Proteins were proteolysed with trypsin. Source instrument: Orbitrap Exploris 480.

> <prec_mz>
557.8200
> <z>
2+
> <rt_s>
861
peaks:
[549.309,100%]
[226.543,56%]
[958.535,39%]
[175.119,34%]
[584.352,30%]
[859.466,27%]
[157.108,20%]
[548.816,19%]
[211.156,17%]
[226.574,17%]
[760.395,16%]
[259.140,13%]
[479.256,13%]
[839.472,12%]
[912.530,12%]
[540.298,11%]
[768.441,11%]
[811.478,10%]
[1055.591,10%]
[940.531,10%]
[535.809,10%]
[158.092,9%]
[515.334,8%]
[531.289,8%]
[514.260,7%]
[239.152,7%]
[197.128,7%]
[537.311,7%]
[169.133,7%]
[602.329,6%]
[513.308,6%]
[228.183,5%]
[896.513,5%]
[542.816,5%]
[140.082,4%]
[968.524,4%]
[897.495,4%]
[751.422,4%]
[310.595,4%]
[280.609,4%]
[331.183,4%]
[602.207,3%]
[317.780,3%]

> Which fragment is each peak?
175.119 -> y1; 531.289 -> y5; 602.329 -> y6; 760.395 -> y8; 859.466 -> y9; 958.535 -> y10; 513.308 -> b5; 584.352 -> b6; 768.441 -> b8; 839.472 -> b9; 940.531 -> b10; 157.108 -> y1-H2O; 158.092 -> y1-NH3; 259.140 -> y2-NH3; 514.260 -> y5-NH3; 239.152 -> b2-NH3; 751.422 -> b8-NH3; 228.183 -> a2; 811.478 -> a9; 912.530 -> a10; 548.816 -> precursor-H2O²⁺; 549.309 -> precursor-NH3²⁺

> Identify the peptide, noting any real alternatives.
RVVSAAPSATR (high)

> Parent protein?
ABC transporter substrate-binding protein (ENT78_10490, A0A7V4KFC6, Fervidobacterium pennivorans), residues 46 to 56; the same sequence is also encoded elsewhere (other genes: 4).

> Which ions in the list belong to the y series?
y1, y5, y6, y8, y9 and y10.

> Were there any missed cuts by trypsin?
The number of missed sites is 1: after R1.

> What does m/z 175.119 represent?
mz=175.119; ion=y1; description=the last residue (R), charge 1+